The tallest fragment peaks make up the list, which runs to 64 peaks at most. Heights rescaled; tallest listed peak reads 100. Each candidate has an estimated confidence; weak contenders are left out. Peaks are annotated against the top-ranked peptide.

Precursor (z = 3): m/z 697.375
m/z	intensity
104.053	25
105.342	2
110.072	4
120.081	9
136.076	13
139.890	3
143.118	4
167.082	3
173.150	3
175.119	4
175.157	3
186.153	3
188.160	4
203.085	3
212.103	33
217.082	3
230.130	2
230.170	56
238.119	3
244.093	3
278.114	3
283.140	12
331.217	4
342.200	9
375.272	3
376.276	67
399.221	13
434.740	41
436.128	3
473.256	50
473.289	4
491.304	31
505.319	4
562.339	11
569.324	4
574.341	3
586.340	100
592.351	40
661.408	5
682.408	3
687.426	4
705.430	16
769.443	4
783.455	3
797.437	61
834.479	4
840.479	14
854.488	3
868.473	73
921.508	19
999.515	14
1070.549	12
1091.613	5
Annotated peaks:
376.276  y1
491.304  y2
592.351  y3
705.430  y4
834.479  y5
921.508  y6
1091.613  y8
473.256  b2
586.340  b3
797.437  b5
868.473  b6
999.515  b7
1070.549  b8
473.289  y2-H2O
574.341  y3-H2O
687.426  y4-H2O
769.443  a5
840.479  a6
203.085  internal AM
212.103  internal PN
217.082  internal SE
283.140  internal PNA
104.053  imm M
230.170  tag ion
Sequence: [TMT6plex]-QDLPNAMAVSELTDK[TMT6plex]
Chance of being right: 0.99
Other possibilities: none
Modifications: a TMT 6/10/11-plex tag on the N-terminus and a TMT 6/10/11-plex tag on K15 | Monoisotopic mass: 2089.1131 Da | Intensity explained: 79% | Residues whose order the peaks leave open: Q1-D2, P4-N5

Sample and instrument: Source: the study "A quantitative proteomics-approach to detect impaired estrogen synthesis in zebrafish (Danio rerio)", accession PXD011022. Sample source (organism): Danio rerio. Experimental condition: material: testis; time: 21 days exposure. Proteins were digested with trypsin. Instrument used: Q Exactive.